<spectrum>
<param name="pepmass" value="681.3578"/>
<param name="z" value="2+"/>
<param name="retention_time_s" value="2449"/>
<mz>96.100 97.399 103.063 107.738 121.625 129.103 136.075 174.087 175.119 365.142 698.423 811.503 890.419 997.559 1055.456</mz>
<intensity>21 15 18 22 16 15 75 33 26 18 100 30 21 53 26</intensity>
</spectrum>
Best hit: NSYGELPAAQIAK
Probability: 90%
Molecular formula: C60H96N16O20
Error: +1.7 ppm
Backbone bonds with an ion: 3 of 12
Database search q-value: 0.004
Species: Aspergillus brasiliensis
Observed mass: 1360.701 Da
Order not fixed by the main ion series: N1-Y3, G4-E5, P7-K13
What each peak is:
y7+ 698.423
y8+ 811.503
y10+ 997.559
b3+ 365.142
y1-H2O+ 129.103
a2+ 174.087
immonium Y 136.075

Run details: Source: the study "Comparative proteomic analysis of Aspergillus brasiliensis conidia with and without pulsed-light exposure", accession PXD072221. Species: Aspergillus brasiliensis CBS 101740. Sample conditions: strain: CBS 101740; material: conidia; treatment: untreated control; dose: 0 J/cm2. Protein digestion was performed with trypsin. The instrument was Q Exactive HF.